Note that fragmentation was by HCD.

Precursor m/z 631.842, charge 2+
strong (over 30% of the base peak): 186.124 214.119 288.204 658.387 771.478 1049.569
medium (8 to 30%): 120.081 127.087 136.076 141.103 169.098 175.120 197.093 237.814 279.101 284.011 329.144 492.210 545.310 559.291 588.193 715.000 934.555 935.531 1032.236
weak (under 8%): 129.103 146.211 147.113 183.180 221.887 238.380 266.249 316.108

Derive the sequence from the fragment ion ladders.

The precursor ion at m/z 631.842 carries charge 2+, so its neutral mass is 1261.669 Da.

y series, C-terminal residue first, counted from water plus a proton (19.018):
y1 175.120: +156.102 = R
y2 288.204: +113.084 = L/I
y4 545.310: +257.106 = a gap that may be A + W, or E + Q (this step gives no order)
y5 658.387: +113.077 = L/I
y6 771.478: +113.091 = L/I
y8 1049.569: +278.091 = a gap that may be D + Y, or F + M, or M + M(+15.99) (this step gives no order)
Gap from the last y ion to MH+: 213.11 = a gap that may be G + R, or N + V (this step gives no order)

b ions read from the N-terminal end; the starting point is a proton (1.007):
b2 214.119: +213.112 = a gap that may be G + R, or N + V (this step gives no order)
b3 329.144: +115.025 = D
b4 492.210: +163.066 = Y

Result: {213.112}DYLL{257.106}LR, incomplete where a mass is shown. Read L as L or I.

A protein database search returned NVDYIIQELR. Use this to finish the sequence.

The gap of 213.112 is NV, calculated 213.111.
The gap of 257.106 is QE, calculated 257.101.
Whole peptide: calculated 1261.667 Da, measured 1261.669.

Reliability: 0.99
Peak labels:
immonium Y: 136.076
y1: 175.120
a2: 186.124
b2-NH3: 197.093
b2: 214.119
internal DY: 279.101
y2: 288.204
b3: 329.144
b4: 492.210
y4: 545.310
y5: 658.387
y6: 771.478
y8: 1049.569